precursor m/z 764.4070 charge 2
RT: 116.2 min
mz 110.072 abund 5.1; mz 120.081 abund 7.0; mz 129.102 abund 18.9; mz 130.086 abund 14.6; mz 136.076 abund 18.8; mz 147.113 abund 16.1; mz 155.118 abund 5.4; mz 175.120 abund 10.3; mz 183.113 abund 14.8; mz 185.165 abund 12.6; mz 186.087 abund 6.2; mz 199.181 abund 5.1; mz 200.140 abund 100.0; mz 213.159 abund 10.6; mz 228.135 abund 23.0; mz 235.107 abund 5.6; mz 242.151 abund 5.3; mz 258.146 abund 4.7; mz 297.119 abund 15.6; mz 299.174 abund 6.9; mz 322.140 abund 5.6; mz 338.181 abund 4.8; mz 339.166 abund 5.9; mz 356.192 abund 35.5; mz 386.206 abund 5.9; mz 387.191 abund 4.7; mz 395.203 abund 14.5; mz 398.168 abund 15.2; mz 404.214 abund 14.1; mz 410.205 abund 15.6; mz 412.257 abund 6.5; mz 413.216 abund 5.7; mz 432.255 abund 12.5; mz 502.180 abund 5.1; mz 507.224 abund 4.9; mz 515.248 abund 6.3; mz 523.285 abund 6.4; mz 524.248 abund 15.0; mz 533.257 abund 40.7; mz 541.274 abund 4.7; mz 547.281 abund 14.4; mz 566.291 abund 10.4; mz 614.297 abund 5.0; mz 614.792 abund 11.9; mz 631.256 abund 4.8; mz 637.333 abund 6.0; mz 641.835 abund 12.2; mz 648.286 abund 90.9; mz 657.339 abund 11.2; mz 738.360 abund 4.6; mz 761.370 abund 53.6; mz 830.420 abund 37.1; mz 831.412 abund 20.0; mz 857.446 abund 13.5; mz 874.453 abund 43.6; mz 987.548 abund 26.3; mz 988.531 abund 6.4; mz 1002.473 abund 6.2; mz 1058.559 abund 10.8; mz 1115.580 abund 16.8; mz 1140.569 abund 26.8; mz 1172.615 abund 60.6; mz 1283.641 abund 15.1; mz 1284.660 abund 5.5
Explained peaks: 129.102 y1-H2O, 130.086 y1-NH3, 147.113 y1, 186.087 int. QG, 200.140 a2, 228.135 b2, 242.151 int. LQ, 258.146 y2-H2O, 299.174 int. LQG, 338.181 b3-H2O, 339.166 b3-NH3, 356.192 b3, 386.206 y3-H2O, 387.191 y3-NH3, 395.203 b4-H2O, 404.214 y3, 413.216 b4, 502.180 int. N(deam)EQE, 515.248 y4-H2O, 524.248 b6-NH3, 533.257 y4, 541.274 b6, 631.256 y5-NH3, 637.333 b7-NH3, 641.835 y12-H2O++, 648.286 y5, 761.370 y6, 874.453 y7, 987.548 y8, 1172.615 y11, 1283.641 y12-NH3
Candidate sequences:
1. NLQGGALLIN(deam)EQEK: 0.50
2. NIQGGALLIN(deam)EQEK: 0.50
I/L variants: identical fragment masses.

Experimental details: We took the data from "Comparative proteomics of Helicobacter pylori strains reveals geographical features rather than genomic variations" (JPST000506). The sample: organism: Helicobacter pylori. Peptides were generated by digestion with trypsin.